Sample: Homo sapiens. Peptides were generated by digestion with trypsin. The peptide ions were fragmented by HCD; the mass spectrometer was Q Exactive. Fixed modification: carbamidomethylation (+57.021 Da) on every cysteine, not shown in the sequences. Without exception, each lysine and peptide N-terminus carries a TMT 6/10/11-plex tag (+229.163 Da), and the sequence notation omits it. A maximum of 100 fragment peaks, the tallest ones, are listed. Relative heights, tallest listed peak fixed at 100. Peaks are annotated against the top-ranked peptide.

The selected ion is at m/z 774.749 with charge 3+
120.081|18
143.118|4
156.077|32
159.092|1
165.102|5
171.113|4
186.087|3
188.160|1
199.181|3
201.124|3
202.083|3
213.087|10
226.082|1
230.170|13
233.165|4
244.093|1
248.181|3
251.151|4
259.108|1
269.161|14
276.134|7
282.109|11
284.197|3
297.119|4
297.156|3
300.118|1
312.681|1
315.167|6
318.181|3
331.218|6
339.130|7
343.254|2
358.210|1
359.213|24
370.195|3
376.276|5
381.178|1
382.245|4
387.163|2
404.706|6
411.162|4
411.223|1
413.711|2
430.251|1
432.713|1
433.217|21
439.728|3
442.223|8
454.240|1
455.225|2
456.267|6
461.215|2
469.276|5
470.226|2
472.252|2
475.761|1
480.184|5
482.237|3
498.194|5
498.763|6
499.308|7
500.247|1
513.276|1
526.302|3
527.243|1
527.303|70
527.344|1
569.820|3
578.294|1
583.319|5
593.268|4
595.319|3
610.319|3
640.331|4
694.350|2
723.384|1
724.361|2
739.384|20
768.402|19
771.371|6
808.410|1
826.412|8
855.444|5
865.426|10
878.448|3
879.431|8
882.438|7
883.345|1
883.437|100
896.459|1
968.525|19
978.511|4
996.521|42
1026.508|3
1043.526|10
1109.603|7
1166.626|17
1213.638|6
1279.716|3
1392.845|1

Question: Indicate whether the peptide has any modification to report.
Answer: No reportable modification.

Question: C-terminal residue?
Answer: It is histidine (H).

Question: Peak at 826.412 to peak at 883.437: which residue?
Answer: For a gap of 57.025, the match is glycine (G), with residue mass 57.021.

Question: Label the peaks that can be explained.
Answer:
156.077: y1
269.161: y2
382.245: y3
469.276: y4
583.319: y5
768.402: y7
896.459: y8
1043.526: y9
1213.638: y11
359.213: b1
456.267: b2
527.303: b3
739.384: b5
826.412: b6
883.437: b7
996.521: b8
1109.603: b9
1166.626: b10
1279.716: b11
251.151: y2-H2O
694.350: y6-NH3
878.448: y8-H2O
879.431: y8-NH3
439.728: y8-H2O++
1026.508: y9-NH3
808.410: b6-H2O
865.426: b7-H2O
978.511: b8-H2O
331.218: a1
499.308: a3
855.444: a7
968.525: a8
143.118: int GL-CO
171.113: int GL
186.087: int QG
201.124: int SL
202.083: int NS
213.087: int PD
276.134: int FQ
282.109: int PDS-H2O
284.197: int GLL
297.156: int NSL-H2O
300.118: int PDS
315.167: int NSL
318.181: int GLF
381.178: int PAPD
387.163: int GQNS
461.215: int FQGQ
470.226: int PDSGL
120.081: imm. F
230.170: cleaved tag

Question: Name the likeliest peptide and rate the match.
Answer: EPAPDSGLLGLFQGQNSLLH
Posterior probability: 0.99

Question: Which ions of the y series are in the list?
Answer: y1, y2, y3, y4, y5, y7, y8, y9 and y11.

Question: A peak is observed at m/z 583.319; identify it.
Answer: The peak at m/z 583.319 is assigned to y5, which represents the last 5 residues (NSLLH), charge 1+.